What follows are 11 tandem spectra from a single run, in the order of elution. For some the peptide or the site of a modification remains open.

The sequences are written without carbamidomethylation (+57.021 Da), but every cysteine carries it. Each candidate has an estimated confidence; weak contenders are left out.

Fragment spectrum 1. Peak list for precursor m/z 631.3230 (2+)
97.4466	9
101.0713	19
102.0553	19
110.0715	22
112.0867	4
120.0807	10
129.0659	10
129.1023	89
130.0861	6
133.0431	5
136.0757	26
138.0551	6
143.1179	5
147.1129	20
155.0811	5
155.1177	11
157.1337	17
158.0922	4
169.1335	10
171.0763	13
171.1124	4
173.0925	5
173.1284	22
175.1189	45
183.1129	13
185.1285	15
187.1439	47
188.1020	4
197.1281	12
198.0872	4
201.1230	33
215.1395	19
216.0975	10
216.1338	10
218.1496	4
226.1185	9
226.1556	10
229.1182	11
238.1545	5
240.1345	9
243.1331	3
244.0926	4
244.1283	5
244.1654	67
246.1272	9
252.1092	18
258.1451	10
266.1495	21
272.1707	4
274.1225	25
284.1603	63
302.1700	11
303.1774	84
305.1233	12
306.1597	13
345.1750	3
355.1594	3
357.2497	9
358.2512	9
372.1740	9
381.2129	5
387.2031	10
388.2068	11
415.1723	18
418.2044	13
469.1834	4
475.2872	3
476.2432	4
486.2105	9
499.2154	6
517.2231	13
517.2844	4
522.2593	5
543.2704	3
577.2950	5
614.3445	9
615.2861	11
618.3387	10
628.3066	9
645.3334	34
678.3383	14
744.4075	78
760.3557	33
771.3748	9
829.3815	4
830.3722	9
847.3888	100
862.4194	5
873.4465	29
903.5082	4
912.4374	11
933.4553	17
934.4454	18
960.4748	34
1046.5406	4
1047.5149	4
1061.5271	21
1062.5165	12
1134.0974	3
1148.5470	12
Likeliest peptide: LSTLSDQVN[+0.9840]QR
How sure: good, 95%
Formula: C51H88N16O21
Calculated mass: 1260.6310 Da
Marked peaks: 847.3888 is y7 | 303.1774 is y2 | 284.1603 is b3-H2O | 175.1189 is y1 | 645.3334 is y5 | 960.4748 is y8 | 760.3557 is y6 | 201.1230 is b2 | 173.1284 is a2 | 1061.5271 is y9 | 101.0713 is imm(Q) | 418.2044 is y3 | 183.1129 is b2-H2O | 1148.5470 is y10 | 302.1700 is b3 | 628.3066 is y5-NH3 | 372.1740 is y6-NH3^2 | 522.2593 is y9-H2O^2 | 829.3815 is y7-H2O | 158.0922 is y1-NH3 | 112.0867 is imm(R-NH3)

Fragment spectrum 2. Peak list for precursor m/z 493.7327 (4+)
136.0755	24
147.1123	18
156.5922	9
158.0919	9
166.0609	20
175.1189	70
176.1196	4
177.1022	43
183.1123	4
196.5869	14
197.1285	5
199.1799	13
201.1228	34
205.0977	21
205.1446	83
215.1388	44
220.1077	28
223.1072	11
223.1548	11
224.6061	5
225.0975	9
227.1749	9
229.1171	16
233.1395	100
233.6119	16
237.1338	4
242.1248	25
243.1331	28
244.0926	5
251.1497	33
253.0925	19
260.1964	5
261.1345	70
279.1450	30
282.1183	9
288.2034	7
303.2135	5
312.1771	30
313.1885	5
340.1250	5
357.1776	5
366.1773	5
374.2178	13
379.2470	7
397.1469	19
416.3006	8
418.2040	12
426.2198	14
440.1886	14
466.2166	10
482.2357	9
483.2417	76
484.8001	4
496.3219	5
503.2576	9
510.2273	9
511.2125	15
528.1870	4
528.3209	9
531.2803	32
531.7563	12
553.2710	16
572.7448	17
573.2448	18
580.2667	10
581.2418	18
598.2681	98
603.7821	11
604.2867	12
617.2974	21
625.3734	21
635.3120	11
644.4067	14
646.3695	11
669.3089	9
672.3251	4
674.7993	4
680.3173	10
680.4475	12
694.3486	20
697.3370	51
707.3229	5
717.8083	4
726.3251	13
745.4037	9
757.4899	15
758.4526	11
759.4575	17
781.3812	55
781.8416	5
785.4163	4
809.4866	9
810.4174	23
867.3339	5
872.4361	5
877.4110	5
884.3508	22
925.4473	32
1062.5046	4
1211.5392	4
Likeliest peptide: [+42.0106]-VHLENMGSHDIVDGNHR
How sure: fair, 75%
Marked peaks: 598.2681 is y5 | 483.2417 is y4 | 175.1189 is y1 | 697.3370 is y6 | 215.1388 is internal LE-CO | 201.1228 is internal DI-CO | 251.1497 is a2 | 925.4473 is y8 | 312.1771 is y2 | 279.1450 is b2 | 243.1331 is internal LE | 242.1248 is y4^2 | 810.4174 is y7 | 617.2974 is b5-H2O | 205.0977 is y3-NH3^2 | 253.0925 is internal HD | 397.1469 is internal GSHD | 581.2418 is y5-NH3 | 573.2448 is b10-H2O^2 iso1 | 572.7448 is b10-H2O^2 | 233.6119 is y4-NH3^2 | 229.1171 is internal DI | 426.2198 is y3 | 374.2178 is b3-H2O | 726.3251 is y13^2 | 531.7563 is y9^2 | 604.2867 is y11^2 iso1 | 635.3120 is b5 | 603.7821 is y11^2 | 466.2166 is y4-NH3 | 225.0975 is internal SH | 503.2576 is b4-H2O | 669.3089 is y12^2 | 158.0919 is y1-NH3 | 156.5922 is y2^2 | 282.1183 is internal GSH | 357.1776 is internal LEN | 244.0926 is internal EN | 366.1773 is internal HDI | 340.1250 is internal SHD | 781.8416 is y14-H2O^2 | 717.8083 is y13-NH3^2 | 1062.5046 is y9

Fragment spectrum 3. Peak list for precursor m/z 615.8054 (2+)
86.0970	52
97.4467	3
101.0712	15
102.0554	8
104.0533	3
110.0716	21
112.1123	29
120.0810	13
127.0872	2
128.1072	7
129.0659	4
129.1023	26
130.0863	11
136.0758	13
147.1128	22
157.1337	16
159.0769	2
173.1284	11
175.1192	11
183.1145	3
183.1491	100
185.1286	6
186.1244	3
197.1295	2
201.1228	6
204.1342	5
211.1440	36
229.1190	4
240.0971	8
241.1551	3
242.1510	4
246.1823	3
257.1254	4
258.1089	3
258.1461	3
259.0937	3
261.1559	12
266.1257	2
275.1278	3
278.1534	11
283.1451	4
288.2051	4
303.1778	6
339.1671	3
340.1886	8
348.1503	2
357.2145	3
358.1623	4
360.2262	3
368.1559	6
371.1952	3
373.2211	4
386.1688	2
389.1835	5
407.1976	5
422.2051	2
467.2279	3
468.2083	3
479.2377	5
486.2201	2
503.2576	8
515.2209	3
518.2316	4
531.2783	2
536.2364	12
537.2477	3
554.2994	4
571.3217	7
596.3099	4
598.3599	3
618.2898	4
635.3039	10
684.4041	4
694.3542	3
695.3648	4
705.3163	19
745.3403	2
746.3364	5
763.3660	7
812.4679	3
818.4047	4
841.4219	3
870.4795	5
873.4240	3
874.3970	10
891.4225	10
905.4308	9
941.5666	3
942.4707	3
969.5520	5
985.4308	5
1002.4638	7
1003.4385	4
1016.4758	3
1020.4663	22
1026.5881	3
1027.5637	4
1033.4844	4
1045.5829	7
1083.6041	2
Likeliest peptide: [+26.0157]-ALEQQVEEMK
How sure: fair, 75%
Marked peaks: 183.1491 is a2 | 86.0970 is imm(L/I) | 211.1440 is b2 | 129.1023 is y1-H2O | 1020.4663 is y8 | 147.1128 is y1 | 101.0712 is imm(Q) | 536.2364 is y4 | 278.1534 is y2 | 130.0863 is y1-NH3 | 891.4225 is y7 | 635.3039 is y5 | 874.3970 is y7-NH3 | 102.0554 is imm(E) | 240.0971 is internal EQ-H2O | 340.1886 is b3 | 763.3660 is y6 | 1002.4638 is y8-H2O | 201.1228 is internal VE-CO | 368.1559 is internal EQQ-H2O | 746.3364 is y6-NH3 | 407.1976 is y3 | 389.1835 is y3-H2O | 1003.4385 is y8-NH3 | 596.3099 is b5 | 618.2898 is y5-NH3 | 358.1623 is internal VEE | 695.3648 is b6 | 257.1254 is internal QQ | 518.2316 is y4-H2O | 229.1190 is internal VE | 259.0937 is internal EE | 371.1952 is internal LEQ | 104.0533 is imm(M) | 258.1089 is internal EQ | 873.4240 is y7-H2O | 386.1688 is internal EQQ | 486.2201 is internal QVEE

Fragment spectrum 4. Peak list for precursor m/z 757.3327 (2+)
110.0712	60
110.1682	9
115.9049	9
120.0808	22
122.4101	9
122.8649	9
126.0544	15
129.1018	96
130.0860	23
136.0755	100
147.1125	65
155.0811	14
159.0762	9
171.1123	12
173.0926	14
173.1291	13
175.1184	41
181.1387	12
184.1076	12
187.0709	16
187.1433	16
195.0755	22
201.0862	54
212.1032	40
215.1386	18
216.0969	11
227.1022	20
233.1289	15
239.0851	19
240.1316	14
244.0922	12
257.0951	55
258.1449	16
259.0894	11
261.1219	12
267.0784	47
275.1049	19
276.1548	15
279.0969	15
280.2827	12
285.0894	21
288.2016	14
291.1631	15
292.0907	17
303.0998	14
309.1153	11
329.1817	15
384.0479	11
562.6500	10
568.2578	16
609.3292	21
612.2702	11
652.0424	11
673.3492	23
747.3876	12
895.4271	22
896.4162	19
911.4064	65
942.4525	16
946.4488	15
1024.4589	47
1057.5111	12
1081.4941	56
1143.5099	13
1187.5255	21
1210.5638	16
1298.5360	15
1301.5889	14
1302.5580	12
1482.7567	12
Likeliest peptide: NPN[+0.9840]YENGDSLSFR
How sure: good, 85%
Formula: C64H92N18O25
Calculated mass: 1512.6481 Da
Marked peaks: 136.0755 is imm(Y) | 1024.4589 is y9 | 175.1184 is y1 | 212.1032 is b2 | 195.0755 is b2-NH3 | 895.4271 is y8 | 120.0808 is imm(F) | 1187.5255 is y10 | 609.3292 is y5 | 1302.5580 is y11 | 184.1076 is a2 | 309.1153 is b3-H2O

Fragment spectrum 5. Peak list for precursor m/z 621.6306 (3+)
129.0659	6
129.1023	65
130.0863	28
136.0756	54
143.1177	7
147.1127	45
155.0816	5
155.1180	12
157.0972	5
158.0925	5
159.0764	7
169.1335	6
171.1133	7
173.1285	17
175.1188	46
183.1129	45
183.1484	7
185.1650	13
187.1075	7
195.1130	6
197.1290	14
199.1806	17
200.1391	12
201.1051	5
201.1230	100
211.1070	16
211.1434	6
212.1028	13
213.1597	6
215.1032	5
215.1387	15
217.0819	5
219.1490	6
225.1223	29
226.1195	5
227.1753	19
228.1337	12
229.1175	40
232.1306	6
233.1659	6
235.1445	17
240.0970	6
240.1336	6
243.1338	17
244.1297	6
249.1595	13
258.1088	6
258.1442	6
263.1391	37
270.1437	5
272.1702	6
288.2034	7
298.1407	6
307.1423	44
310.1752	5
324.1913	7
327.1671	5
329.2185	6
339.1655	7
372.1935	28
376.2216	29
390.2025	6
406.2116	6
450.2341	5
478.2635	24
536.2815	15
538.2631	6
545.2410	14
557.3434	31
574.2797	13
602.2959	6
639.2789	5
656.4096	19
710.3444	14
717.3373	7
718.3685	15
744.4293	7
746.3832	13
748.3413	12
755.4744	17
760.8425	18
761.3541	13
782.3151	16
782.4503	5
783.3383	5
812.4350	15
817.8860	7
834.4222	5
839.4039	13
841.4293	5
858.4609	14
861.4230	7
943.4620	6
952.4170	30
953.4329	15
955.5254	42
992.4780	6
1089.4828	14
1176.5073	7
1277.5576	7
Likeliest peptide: EVLSGVTSHGLSCEVCK as its M+1 isotope
How sure: firm, 99%
Formula: C76H128N22O28S2
Calculated mass: 1860.8710 Da
Marked peaks: 201.1230 is a2 | 129.1023 is y1-H2O | 147.1127 is y1 | 307.1423 is y2 | 229.1175 is b2 | 952.4170 is y8 | 130.0863 is y1-NH3 | 760.8425 is y14^2 | 782.3151 is y6 | 211.1070 is b2-H2O | 545.2410 is y9^2 | 1089.4828 is y9 | 1277.5576 is y11 | 1176.5073 is y10 | 324.1913 is b3-H2O | 717.3373 is y13^2 | 244.1297 is internal SGV | 240.1336 is internal LSG-H2O | 406.2116 is y3 | 258.1442 is internal LSG | 226.1195 is internal SGV-H2O | 639.2789 is y11^2

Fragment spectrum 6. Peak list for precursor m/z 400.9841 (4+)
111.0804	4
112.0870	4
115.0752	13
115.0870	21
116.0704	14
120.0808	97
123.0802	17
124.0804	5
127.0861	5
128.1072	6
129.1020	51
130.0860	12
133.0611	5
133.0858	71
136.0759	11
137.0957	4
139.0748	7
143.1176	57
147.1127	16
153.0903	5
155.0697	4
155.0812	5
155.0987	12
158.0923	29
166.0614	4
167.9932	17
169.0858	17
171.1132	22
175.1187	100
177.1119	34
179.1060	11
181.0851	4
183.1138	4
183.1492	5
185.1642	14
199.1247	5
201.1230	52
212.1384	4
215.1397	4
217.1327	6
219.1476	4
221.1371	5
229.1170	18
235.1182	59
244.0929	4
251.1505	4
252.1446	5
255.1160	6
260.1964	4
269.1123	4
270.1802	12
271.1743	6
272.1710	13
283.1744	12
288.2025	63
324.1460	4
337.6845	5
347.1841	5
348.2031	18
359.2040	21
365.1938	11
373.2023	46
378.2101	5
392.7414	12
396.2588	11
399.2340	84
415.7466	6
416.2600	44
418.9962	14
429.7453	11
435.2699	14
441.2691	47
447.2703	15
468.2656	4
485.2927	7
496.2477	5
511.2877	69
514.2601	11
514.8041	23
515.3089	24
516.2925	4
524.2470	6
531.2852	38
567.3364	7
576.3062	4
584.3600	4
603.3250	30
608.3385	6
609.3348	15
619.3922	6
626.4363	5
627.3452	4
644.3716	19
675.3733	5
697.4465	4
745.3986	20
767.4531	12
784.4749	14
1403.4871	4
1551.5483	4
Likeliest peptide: [+26.0157]-AGKLDPHLVLDQLR
How sure: good, 85%
Calculated mass: 1599.9097 Da
Marked peaks: 175.1187 is y1 | 399.2340 is y3-NH3 | 133.0858 is b3-H2O^2 | 511.2877 is b5 | 288.2025 is y2 | 441.2691 is internal LVLD | 373.2023 is b7^2 | 416.2600 is y3 | 531.2852 is y4 | 158.0923 is y1-NH3 | 745.3986 is b7 | 644.3716 is y5 | 348.2031 is internal PHL | 447.2703 is internal PHLV | 283.1744 is b3 | 429.7453 is b8^2 | 514.2601 is y4-NH3 | 396.2588 is b4 | 271.1743 is y2-NH3 | 608.3385 is b6 | 127.0861 is a2 | 155.0812 is b2 | 112.0870 is imm(R-NH3) | 627.3452 is y5-NH3

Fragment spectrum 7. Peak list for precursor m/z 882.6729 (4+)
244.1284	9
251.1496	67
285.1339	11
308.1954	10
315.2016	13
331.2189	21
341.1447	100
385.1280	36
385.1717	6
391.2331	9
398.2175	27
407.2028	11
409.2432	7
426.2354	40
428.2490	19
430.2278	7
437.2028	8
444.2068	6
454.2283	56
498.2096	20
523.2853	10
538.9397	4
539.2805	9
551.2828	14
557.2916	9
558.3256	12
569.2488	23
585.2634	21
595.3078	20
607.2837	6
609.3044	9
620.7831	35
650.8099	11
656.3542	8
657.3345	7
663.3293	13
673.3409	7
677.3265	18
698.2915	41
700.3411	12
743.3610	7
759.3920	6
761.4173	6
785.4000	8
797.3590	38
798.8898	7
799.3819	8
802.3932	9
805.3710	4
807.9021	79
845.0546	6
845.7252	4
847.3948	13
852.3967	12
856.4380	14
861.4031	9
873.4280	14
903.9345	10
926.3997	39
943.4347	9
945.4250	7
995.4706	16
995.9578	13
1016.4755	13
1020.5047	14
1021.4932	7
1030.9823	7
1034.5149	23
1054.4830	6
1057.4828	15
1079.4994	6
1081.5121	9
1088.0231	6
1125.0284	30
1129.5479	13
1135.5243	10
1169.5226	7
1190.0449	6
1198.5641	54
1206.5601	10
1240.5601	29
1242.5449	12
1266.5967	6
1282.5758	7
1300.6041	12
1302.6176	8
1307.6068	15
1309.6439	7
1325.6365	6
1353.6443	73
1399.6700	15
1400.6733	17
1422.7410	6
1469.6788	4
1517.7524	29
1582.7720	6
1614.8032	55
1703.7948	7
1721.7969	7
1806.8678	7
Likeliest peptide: SHCIAEVEKDAIPENLPP[+15.9949]LTADFAEDKDVCK
How sure: speculative, 15%
Other contenders: SHCIAEVEKDAIPENLP[+15.9949]PLTADFAEDKDVCK - speculative, 15%
Localization is not certain.
Marked peaks, taking the likeliest candidate: 341.1447 is internal PEN | 1353.6443 is b12 | 454.2283 is internal IPEN | 698.2915 is b6 | 926.3997 is b8 | 797.3590 is b7 | 385.1280 is b3 | 620.7831 is b11^2 | 1240.5601 is b11 | 569.2488 is b5 | 585.2634 is b10^2 | 498.2096 is b4 | 428.2490 is internal KDAI | 677.3265 is b12^2 | 551.2828 is internal PENLP | 847.3948 is b15^2 | 852.3967 is y15-H2O^2 | 903.9345 is b16^2 | 861.4031 is y15^2 | 1169.5226 is b10 | 1703.7948 is y15-H2O | 1030.9823 is y18-NH3^2 | 1721.7969 is y15 | 1806.8678 is b16 | 1088.0231 is y19^2 | 444.2068 is internal EKDA | 1079.4994 is y19-NH3^2

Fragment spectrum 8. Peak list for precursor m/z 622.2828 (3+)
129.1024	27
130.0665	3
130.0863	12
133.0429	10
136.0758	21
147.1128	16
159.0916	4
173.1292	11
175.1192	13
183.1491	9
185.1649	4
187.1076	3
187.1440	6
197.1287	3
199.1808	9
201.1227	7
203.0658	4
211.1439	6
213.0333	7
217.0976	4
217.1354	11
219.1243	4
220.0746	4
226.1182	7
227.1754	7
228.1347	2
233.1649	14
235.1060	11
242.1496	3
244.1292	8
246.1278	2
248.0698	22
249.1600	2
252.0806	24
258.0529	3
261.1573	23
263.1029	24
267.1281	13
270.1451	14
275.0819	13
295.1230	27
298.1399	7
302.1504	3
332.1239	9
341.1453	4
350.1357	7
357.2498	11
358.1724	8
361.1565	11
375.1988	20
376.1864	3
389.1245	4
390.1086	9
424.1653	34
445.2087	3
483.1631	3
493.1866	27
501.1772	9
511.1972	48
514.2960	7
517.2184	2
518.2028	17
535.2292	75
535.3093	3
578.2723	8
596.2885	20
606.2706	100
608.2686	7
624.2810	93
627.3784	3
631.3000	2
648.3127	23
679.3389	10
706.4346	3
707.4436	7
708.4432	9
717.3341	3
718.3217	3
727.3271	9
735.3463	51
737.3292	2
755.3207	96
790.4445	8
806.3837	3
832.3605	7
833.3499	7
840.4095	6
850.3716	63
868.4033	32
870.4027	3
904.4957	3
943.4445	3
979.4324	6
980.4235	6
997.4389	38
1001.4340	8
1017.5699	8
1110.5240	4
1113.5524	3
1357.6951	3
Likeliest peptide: [+26.0157]-MHESLMLFDSICNNK
How sure: good, 90%
Calculated mass: 1863.8318 Da
Marked peaks: 606.2706 is b5-H2O | 755.3207 is b6 | 624.2810 is b5 | 535.2292 is y4 | 850.3716 is y7 | 735.3463 is y6 | 511.1972 is b4 | 997.4389 is y8 | 424.1653 is b3 | 868.4033 is b7 | 493.1866 is b4-H2O | 295.1230 is b2 | 129.1024 is y1-H2O | 263.1029 is internal FD | 648.3127 is y5 | 261.1573 is y2 | 375.1988 is y3 | 596.2885 is a5 | 518.2028 is y4-NH3 | 147.1128 is y1 | 275.0819 is internal CN | 267.1281 is a2 | 130.0863 is y1-NH3 | 173.1292 is internal SL-CO | 361.1565 is internal SIC | 235.1060 is internal FD-CO | 133.0429 is imm(C(cam)) | 727.3271 is a6 | 332.1239 is internal FDS-H2O | 244.1292 is y2-NH3 | 358.1724 is y3-NH3 | 201.1227 is internal SL | 350.1357 is internal FDS | 833.3499 is y7-NH3 | 832.3605 is y7-H2O | 840.4095 is a7 | 980.4235 is y8-NH3 | 979.4324 is y8-H2O | 203.0658 is internal DS | 389.1245 is internal CNN | 1110.5240 is y9 | 718.3217 is y6-NH3 | 717.3341 is y6-H2O | 130.0665 is a1 | 376.1864 is internal LFD | 517.2184 is y4-H2O

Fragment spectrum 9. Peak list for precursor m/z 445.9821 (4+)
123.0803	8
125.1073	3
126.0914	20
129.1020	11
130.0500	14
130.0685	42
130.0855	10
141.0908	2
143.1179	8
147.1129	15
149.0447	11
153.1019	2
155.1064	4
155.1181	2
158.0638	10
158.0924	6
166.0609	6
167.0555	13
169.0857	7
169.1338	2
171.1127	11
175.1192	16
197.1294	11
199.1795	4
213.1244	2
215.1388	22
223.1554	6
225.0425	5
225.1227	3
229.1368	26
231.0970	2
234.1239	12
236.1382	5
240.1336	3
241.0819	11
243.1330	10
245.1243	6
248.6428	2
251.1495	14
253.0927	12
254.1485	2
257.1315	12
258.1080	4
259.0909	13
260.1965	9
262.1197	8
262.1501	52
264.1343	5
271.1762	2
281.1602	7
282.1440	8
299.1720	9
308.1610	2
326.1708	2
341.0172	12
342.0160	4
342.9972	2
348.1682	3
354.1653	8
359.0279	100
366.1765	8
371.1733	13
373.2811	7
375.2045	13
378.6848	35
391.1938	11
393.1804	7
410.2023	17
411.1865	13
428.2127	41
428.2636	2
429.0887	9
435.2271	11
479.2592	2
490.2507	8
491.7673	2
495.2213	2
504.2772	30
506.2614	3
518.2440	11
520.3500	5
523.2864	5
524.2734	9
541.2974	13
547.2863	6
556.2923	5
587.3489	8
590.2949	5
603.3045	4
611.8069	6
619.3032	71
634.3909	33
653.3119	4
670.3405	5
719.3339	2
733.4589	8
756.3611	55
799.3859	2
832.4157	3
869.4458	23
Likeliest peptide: [+42.0106]-KQELEEILHDLESR
How sure: good, 90%
Formula: C76H125N21O28
Calculated mass: 1779.9003 Da
Marked peaks: 619.3032 is y5 | 756.3611 is y6 | 262.1501 is y2 | 428.2127 is b3 | 378.6848 is y6^2 | 504.2772 is y4 | 869.4458 is y7 | 215.1388 is internal EL-CO | 410.2023 is b3-H2O | 175.1192 is y1 | 251.1495 is internal LH | 541.2974 is b4 | 259.0909 is internal EE | 411.1865 is b3-NH3 | 253.0927 is internal HD | 171.1127 is b1 | 391.1938 is y3 | 241.0819 is internal EE-H2O | 435.2271 is y7^2 | 243.1330 is internal EL | 299.1720 is b2 | 524.2734 is b4-NH3 | 143.1179 is a1 | 366.1765 is internal LHD | 282.1440 is b2-NH3 | 281.1602 is b2-H2O | 245.1243 is y2-NH3 | 158.0924 is y1-NH3 | 611.8069 is y10-H2O^2 | 547.2863 is y9-H2O^2 | 223.1554 is internal LH-CO | 556.2923 is y9^2 | 670.3405 is b5 | 523.2864 is b4-H2O | 258.1080 is internal QE | 653.3119 is b5-NH3 | 225.1227 is internal EL-H2O | 231.0970 is internal EE-CO | 271.1762 is a2 | 479.2592 is internal ILHD | 491.7673 is y8^2 | 495.2213 is internal HDLE | 799.3859 is b6

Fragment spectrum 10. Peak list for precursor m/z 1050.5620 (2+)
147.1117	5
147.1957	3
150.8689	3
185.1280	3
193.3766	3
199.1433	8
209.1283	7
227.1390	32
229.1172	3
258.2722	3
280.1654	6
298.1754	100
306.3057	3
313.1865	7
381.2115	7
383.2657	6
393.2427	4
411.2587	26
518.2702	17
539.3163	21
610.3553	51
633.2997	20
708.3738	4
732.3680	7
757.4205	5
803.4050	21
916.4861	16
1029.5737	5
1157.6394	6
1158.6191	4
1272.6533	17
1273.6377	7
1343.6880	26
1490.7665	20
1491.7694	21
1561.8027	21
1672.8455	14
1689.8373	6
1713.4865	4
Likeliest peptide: [+42.0106]-IAALQAFADQLIAVDHYAK
How sure: good, 90%
Formula: C97H150N24O28
Calculated mass: 2099.1051 Da
Marked peaks: 298.1754 is b3 | 610.3553 is b6 | 227.1390 is b2 | 1343.6880 is y12 | 411.2587 is b4 | 1491.7694 is y13 iso1 | 1561.8027 is y14 | 803.4050 is y7 | 539.3163 is b5 | 633.2997 is y5 | 1490.7665 is y13 | 1272.6533 is y11 | 518.2702 is y4 | 916.4861 is y8 | 1672.8455 is y15-NH3 | 199.1433 is a2 | 732.3680 is y6 | 313.1865 is internal ALQ | 209.1283 is b2-H2O | 381.2115 is y3 | 280.1654 is b3-H2O | 1157.6394 is y10 | 1689.8373 is y15 | 383.2657 is a4 | 147.1117 is y1 | 1029.5737 is y9 | 757.4205 is b7 | 393.2427 is b4-H2O | 185.1280 is internal AL

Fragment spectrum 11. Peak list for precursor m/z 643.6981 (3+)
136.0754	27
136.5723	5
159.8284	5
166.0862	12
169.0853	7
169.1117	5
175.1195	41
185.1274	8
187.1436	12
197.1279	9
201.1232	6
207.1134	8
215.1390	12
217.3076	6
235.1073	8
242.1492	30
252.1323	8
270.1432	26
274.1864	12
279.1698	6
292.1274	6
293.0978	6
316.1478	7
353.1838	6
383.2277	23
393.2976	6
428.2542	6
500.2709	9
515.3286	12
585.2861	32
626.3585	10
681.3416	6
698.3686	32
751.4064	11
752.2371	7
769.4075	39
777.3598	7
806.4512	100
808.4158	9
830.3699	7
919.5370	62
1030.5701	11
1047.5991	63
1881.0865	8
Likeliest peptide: [+42.0106]-QVLSDLAIQIYQQLVR
How sure: good, 85%
Formula: C87H145N23O26
Calculated mass: 1928.0731 Da
Marked peaks: 806.4512 is y6 | 1047.5991 is y8 | 919.5370 is y7 | 175.1195 is y1 | 769.4075 is b7 | 698.3686 is b6 | 585.2861 is b5 | 242.1492 is a2 | 136.0754 is imm(Y) | 270.1432 is b2 | 383.2277 is b3 | 515.3286 is y4 | 274.1864 is y2 | 1030.5701 is y8-NH3 | 751.4064 is b7-H2O | 626.3585 is y5-NH3 | 252.1323 is b2-H2O | 185.1274 is internal LA | 316.1478 is internal LSD | 292.1274 is internal YQ | 681.3416 is b6-NH3 | 201.1232 is internal LS

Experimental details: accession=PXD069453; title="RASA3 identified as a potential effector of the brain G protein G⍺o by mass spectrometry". The sample was sourced from Mus musculus. Whole brain lysate pretreated with GDP or GTPγS; anti-Gαo or control IgG crosslinked-bead IP; short SDS-PAGE gel plug, in-gel trypsin digestion; nanoACQUITY UPLC C18, Q Exactive Plus DDA HCD. Conditions of this sample: material: whole brain lysate immunoprecipitate; treatment: anti-Gαo IP, GTPγS; dose: 100 µM nucleotide; extract: gel plug in-gel tryptic digest. Protein cleavage by trypsin. Instrument: Q Exactive Plus, HCD.